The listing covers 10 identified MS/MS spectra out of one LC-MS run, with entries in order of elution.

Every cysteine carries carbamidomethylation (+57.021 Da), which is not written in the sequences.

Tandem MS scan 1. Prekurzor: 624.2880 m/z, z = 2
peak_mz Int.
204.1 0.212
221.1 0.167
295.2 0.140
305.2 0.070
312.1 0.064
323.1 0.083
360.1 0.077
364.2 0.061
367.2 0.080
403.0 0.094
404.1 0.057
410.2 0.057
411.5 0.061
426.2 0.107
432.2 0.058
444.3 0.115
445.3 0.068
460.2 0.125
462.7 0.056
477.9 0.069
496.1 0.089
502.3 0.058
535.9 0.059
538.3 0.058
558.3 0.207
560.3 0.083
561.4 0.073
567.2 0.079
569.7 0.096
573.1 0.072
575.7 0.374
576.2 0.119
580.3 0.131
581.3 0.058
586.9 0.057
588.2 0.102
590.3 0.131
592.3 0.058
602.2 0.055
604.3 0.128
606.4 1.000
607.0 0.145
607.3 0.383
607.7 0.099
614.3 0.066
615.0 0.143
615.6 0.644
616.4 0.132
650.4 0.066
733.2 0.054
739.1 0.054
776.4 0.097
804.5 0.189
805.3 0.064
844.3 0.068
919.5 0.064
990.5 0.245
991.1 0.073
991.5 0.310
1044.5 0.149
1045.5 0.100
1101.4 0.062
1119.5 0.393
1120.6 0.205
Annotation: {"204.1": "y2", "312.1": "b3-NH3", "367.2": "y7^2", "403.0": "y8^2", "426.2": "b4-H2O", "444.3": "b4", "460.2": "y9^2", "560.3": "y11^2", "604.3": "y6", "615.6": "p-H2O^2", "804.5": "y8", "844.3": "b8", "919.5": "y9", "990.5": "y10", "1044.5": "b10", "1045.5": "b10+i", "1119.5": "y11", "1120.6": "y11+i"}
Rank 1: KEADAEAEAEGK (0.99)
Monoisotopic mass: 1246.5677 Da
Precursor mass error: -5.0 ppm
Protein match: CSD domain-containing protein (AB1Y20_000256, A0AB34K7L4)
Residues: 95-106
Organism: Prymnesium parvum

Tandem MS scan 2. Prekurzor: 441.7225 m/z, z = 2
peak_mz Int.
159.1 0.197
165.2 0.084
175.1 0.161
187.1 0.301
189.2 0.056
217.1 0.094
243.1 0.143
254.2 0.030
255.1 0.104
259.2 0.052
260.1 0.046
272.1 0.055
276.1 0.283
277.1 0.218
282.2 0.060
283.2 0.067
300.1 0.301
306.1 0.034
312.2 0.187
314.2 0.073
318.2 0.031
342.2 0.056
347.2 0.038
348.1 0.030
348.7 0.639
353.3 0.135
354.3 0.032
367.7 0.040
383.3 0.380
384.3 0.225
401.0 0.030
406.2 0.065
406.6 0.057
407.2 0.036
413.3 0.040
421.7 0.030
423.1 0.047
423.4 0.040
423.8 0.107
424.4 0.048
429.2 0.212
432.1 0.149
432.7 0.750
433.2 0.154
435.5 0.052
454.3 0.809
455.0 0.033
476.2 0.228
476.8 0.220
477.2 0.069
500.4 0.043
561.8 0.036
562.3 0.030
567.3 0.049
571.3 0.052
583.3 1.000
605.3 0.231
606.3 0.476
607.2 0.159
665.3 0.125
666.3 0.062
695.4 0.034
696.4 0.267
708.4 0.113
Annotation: {"159.1": "a2", "175.1": "y1", "187.1": "b2", "272.1": "a3", "282.2": "b3-H2O", "300.1": "b3", "312.2": "y2", "348.7": "y6^2", "383.3": "y3", "429.2": "b4", "432.7": "p-H2O^2", "454.3": "y4", "500.4": "b5", "571.3": "b6", "583.3": "y5", "696.4": "y6", "708.4": "b7"}
Rank 1: DALEAAHR (0.99)
Monoisotopic mass: 881.4355 Da
Precursor mass error: -5.8 ppm
Protein match: S-formylglutathione hydrolase (AB1Y20_017580, A0AB34JN16)
Residues: 639-646
Organism: Prymnesium parvum

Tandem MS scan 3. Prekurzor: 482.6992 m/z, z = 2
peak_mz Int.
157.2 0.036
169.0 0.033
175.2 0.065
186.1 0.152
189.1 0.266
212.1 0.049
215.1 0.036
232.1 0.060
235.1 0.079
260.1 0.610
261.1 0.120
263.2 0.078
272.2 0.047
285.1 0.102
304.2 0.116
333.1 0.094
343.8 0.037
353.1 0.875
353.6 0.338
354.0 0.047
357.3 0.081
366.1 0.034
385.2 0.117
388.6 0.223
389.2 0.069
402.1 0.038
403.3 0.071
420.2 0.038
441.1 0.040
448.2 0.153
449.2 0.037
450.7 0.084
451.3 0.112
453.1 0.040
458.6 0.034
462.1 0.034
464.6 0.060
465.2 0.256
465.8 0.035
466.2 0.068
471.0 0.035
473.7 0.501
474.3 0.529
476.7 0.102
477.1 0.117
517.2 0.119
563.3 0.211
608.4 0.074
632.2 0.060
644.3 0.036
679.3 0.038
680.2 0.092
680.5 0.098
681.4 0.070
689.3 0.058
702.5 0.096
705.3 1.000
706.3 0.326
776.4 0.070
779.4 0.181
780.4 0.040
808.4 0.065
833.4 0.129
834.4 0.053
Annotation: {"157.2": "y1-H2O", "175.2": "y1", "189.1": "b2", "215.1": "y2-NH3", "260.1": "b3", "333.1": "y3", "353.1": "y6^2", "357.3": "b4", "388.6": "y7^2", "448.2": "y4", "449.2": "y4+i", "473.7": "p-H2O^2", "517.2": "b5", "608.4": "y5", "632.2": "b6", "705.3": "y6", "706.3": "y6+i", "776.4": "y7", "833.4": "y8", "834.4": "y8+i"}
Rank 1: MGAPCDTGR (0.99)
Monoisotopic mass: 963.3902 Da
Precursor mass error: -6.6 ppm
Protein match: Uncharacterized protein (AB1Y20_000979, A0AB34KA42)
Residues: 154-162
Organism: Prymnesium parvum

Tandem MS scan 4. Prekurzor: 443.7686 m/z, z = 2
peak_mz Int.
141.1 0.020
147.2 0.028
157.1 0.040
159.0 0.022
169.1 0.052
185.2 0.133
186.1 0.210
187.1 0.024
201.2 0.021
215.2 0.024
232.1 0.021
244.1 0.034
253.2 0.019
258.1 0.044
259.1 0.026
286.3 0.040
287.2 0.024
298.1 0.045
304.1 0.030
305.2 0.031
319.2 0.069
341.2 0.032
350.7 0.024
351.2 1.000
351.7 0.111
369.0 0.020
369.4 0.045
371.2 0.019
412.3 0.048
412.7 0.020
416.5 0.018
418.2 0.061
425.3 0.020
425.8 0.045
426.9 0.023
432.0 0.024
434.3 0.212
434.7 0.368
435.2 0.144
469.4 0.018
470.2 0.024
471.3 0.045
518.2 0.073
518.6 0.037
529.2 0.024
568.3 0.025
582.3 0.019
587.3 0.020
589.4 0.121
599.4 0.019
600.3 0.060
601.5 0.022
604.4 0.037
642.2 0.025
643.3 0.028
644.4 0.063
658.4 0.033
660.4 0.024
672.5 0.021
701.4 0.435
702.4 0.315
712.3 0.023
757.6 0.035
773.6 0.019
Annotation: {"147.2": "y1", "157.1": "a2", "185.2": "b2", "298.1": "b3", "305.2": "y3", "341.2": "a4", "351.2": "b4-H2O", "351.7": "y8^2", "369.4": "b4", "434.7": "p-H2O^2", "589.4": "y7", "702.4": "y8"}
Rank 1: LALAAAAASK (0.99)
Monoisotopic mass: 885.5284 Da
Precursor mass error: -6.4 ppm
Protein match: 3-hydroxyisobutyrate dehydrogenase (AB1Y20_018599, A0AB34JP71)
Residues: 266-275
Organism: Prymnesium parvum

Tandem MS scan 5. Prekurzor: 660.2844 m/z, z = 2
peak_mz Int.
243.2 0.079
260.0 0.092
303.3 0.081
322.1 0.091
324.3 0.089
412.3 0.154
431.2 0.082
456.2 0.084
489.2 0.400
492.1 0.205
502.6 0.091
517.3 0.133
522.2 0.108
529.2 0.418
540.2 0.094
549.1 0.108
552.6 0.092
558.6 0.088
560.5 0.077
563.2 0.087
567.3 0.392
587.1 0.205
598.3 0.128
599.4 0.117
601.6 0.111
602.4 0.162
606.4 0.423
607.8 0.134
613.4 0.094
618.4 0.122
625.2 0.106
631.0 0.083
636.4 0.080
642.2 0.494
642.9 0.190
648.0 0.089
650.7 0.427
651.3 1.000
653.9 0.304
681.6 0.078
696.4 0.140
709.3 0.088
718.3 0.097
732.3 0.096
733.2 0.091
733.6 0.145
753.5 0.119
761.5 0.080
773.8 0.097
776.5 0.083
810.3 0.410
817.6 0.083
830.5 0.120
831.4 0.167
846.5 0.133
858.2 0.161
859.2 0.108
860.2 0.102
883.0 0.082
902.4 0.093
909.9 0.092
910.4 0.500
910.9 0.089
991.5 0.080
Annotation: {"303.3": "y2", "492.1": "b5-H2O", "549.1": "y4 or b6-H2O", "567.3": "b6", "606.4": "y5", "651.3": "p-H2O^2", "696.4": "b7-H2O", "753.5": "y6 or b8-H2O", "810.3": "y7", "902.4": "b9"}
Rank 1: EGPPEGFGMDQR (0.99)
Monoisotopic mass: 1318.5612 Da
Precursor mass error: -5.3 ppm
Protein match: K Homology domain-containing protein (AB1Y20_013767, A0AB34IGE5)
Residues: 511-522
Organism: Prymnesium parvum

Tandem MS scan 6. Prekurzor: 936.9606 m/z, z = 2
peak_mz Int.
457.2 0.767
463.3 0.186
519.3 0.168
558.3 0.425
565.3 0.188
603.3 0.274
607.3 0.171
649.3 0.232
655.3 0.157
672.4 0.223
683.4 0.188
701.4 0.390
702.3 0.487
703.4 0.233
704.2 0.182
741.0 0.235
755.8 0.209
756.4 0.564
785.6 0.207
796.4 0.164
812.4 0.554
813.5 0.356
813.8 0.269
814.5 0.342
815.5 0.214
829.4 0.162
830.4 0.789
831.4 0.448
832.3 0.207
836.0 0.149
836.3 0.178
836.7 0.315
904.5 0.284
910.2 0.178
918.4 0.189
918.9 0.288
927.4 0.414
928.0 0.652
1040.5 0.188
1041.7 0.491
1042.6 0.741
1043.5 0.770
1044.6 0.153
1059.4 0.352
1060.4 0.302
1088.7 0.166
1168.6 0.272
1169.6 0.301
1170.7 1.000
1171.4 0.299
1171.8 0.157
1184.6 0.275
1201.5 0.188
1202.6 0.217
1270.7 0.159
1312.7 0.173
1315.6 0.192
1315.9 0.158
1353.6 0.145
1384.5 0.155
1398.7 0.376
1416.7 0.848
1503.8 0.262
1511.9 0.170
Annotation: {"457.2": "y4 or b5", "558.3": "y5 or b6", "655.3": "y6-NH3", "672.4": "y6", "785.6": "y7", "928.0": "p-H2O^2", "1042.6": "y9", "1184.6": "b11-NH3", "1201.5": "b11", "1202.6": "y10", "1315.6": "y11 or b12", "1398.7": "b13-H2O", "1416.7": "y12", "1503.8": "y13"}
Rank 1: NAALSTLCEQLNTPNAR (0.99)
Monoisotopic mass: 1871.9160 Da
Precursor mass error: -5.0 ppm
Protein match: Dynein-1, subspecies f (AB1Y20_002408, A0AB34JBM8)
Residues: 483-499
Organism: Prymnesium parvum

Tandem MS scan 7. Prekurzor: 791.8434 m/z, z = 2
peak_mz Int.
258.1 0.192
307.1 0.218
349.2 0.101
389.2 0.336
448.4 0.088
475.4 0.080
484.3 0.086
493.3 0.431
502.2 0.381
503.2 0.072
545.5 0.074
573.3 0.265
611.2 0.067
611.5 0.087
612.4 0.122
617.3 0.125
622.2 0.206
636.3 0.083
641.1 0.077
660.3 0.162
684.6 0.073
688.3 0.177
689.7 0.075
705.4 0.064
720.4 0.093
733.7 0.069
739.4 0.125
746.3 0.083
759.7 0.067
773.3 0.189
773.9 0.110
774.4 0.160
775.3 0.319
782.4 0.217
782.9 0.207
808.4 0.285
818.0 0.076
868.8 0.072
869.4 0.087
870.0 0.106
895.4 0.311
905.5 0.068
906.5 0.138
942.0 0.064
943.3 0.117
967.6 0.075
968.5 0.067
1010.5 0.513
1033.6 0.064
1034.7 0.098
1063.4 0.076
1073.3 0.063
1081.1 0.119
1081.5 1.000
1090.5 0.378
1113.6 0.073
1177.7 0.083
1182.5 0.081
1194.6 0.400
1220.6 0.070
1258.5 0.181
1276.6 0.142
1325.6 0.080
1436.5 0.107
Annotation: {"258.1": "b3", "307.1": "y2", "389.2": "b4", "448.4": "y7^2", "475.4": "y4-H2O", "484.3": "b5-H2O", "493.3": "y4", "502.2": "b5", "503.2": "b5+i", "573.3": "b6", "622.2": "y5", "688.3": "b7", "775.3": "b8", "782.9": "p-H2O^2", "808.4": "y6", "895.4": "y7", "943.3": "b9-H2O", "1010.5": "y8", "1063.4": "y9-H2O", "1081.5": "y9", "1090.5": "b10", "1194.6": "y10", "1258.5": "b12-H2O", "1276.6": "b12", "1325.6": "y11", "1436.5": "b13"}
Rank 1: DAAMIADSWESVCK (0.99)
Monoisotopic mass: 1581.6803 Da
Precursor mass error: -5.1 ppm
Protein match: Clathrin light chain (AB1Y20_006452, A0AB34IZU8)
Residues: 187-200
Organism: Prymnesium parvum

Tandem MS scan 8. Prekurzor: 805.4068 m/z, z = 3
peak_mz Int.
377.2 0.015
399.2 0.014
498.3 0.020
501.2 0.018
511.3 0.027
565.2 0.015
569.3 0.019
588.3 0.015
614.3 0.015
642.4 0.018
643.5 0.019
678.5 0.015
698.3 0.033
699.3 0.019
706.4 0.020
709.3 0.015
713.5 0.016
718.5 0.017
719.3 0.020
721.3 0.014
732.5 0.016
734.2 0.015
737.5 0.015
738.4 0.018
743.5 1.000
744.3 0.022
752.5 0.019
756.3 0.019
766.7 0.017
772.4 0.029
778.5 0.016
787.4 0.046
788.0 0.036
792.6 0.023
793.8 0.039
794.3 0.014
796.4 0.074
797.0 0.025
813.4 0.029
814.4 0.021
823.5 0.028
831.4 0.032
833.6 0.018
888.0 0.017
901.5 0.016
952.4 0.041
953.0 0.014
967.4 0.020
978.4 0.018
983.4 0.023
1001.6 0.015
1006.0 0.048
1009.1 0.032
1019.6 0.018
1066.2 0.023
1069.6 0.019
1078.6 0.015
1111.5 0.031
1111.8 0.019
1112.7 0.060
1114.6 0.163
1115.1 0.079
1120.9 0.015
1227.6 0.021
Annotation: {"511.3": "b5", "698.3": "y14^2", "743.5": "y21^3", "792.6": "b15^2", "813.4": "y8-H2O", "823.5": "y16^2", "831.4": "y8", "952.4": "y18^2", "1006.0": "b19^2", "1009.1": "y19^2", "1066.2": "y20^2", "1114.6": "y21^2", "1227.6": "y12"}
Rank 1: VSPNLEELHPAPDAIQDALGEAK (0.99)
Monoisotopic mass: 2413.2125 Da
Precursor mass error: -5.8 ppm
Protein match: Glyceraldehyde-3-phosphate dehydrogenase (AB1Y20_003222, A0AB34JCT4)
Residues: 2-24
Organism: Prymnesium parvum

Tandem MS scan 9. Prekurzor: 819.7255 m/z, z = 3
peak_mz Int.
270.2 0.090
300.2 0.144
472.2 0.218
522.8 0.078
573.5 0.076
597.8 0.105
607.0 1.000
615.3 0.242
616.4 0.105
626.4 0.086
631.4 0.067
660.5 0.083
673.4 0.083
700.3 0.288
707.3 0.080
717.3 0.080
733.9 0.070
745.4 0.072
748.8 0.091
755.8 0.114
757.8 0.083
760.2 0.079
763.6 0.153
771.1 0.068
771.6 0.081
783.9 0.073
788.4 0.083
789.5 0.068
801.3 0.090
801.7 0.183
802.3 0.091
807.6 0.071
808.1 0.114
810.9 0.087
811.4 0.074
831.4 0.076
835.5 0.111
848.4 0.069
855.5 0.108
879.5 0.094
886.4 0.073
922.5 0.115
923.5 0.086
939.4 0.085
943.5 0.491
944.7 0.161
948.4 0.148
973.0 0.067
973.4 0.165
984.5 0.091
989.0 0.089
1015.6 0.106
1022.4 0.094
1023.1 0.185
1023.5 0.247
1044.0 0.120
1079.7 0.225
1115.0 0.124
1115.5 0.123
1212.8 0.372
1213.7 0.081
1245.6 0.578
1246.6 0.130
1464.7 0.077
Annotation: {"300.2": "y3-NH3", "522.8": "y10^2", "607.0": "y12^2", "660.5": "y6", "673.4": "b6", "755.8": "y15^2", "757.8": "b14^2", "788.4": "b7", "943.5": "y9", "944.7": "y9+i", "948.4": "b8", "989.0": "y19-H2O^2", "1115.5": "y11", "1212.8": "y12", "1213.7": "y12+i", "1245.6": "b11", "1246.6": "b11+i"}
Rank 1: SNCTPLDCPSIPATPGEPFVLGK (0.90)
Monoisotopic mass: 2456.1716 Da
Precursor mass error: -6.9 ppm
Protein match: Autophagy-related protein 9 (AB1Y20_001458, A0AB34KAX9)
Residues: 251-273
Organism: Prymnesium parvum

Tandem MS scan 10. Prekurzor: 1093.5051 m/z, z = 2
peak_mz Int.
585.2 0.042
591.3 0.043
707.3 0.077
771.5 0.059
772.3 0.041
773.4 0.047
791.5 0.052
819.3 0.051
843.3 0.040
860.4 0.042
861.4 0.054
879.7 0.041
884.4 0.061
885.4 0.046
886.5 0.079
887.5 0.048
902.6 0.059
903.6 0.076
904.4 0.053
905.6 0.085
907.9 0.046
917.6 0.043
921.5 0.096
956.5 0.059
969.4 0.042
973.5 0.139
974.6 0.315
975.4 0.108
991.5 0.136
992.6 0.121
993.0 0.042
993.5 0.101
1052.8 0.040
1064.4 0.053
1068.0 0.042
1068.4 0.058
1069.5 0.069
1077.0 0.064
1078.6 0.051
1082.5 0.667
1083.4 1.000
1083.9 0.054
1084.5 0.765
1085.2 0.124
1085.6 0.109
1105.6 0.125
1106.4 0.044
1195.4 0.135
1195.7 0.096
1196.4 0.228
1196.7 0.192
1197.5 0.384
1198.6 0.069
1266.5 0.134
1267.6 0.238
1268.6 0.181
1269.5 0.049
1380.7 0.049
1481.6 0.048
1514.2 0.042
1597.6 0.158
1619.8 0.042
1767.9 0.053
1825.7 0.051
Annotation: {"591.3": "b6", "902.6": "b9-H2O", "973.5": "b10-H2O", "991.5": "b10", "1064.4": "y9-H2O", "1082.5": "y9", "1195.4": "y10", "1266.5": "y11"}
Rank 1: SLYGGIDTLALPNDYDDSEK (0.90)
Monoisotopic mass: 2185.0063 Da
Precursor mass error: -4.9 ppm
Protein match: Uncharacterized protein (AB1Y20_005325, A0AB34J5M3)
Residues: 393-412
Organism: Prymnesium parvum

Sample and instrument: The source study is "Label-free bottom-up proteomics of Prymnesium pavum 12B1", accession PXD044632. In terms of species, the sample is from Prymnesium parvum. Proteins were digested with trypsin. These are CID spectra acquired on Orbitrap Fusion. Fragments were measured at unit resolution, so match them within 0.5 m/z.